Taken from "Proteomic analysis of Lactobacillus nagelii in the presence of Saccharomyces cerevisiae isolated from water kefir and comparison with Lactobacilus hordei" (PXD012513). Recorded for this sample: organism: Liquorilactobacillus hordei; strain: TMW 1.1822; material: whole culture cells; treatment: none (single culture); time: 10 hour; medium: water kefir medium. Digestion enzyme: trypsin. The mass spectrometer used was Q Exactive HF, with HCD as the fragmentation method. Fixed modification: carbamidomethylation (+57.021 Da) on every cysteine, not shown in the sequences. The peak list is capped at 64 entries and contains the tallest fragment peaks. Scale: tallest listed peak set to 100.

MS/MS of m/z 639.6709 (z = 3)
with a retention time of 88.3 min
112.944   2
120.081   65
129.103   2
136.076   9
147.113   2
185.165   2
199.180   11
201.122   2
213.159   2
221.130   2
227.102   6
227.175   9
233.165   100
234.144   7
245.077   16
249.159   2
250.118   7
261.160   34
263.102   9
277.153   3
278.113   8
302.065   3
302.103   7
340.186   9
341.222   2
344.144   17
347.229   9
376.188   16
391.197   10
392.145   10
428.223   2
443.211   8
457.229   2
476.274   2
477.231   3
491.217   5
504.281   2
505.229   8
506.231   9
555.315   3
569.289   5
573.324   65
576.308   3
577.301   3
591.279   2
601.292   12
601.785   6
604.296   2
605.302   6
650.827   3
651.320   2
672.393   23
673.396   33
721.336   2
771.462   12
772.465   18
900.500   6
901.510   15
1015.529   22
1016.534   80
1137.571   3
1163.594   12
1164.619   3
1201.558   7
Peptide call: LLNYIVPDVVHVM[Oxidation]M[Oxidation]GGK (0.90)
Mods: oxidation on M13 and oxidation on M14 | Molecular formula: C86H141N21O24S2 | Precursor error: +0.5 ppm | Bond coverage: 8 of 16 | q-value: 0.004 | Taxon: Liquorilactobacillus hordei | Order not fixed by the main ion series: P7-V12
Ions assigned: 147.113 is y1; 261.160 is y3; 278.113 is y5^2; 1201.558 is y11; 601.292 is y11^2; 650.827 is y12^2; 227.175 is b2; 341.222 is b3; 504.281 is b4; 129.103 is y1-18; 1137.571 is y11-64; 569.289 is y11-64^2; 199.180 is a2; 136.076 is Y immonium
Probably co-isolated: LFDEVVPELSK/2 at m/z 638.34, with 234.144 is y2; 347.229 is y3; 376.188 is b3; 476.274 is y4; 505.229 is b4; 573.324 is y5; 604.296 is b5; 672.393 is y6; 771.462 is y7; 900.500 is y8; 1015.529 is y9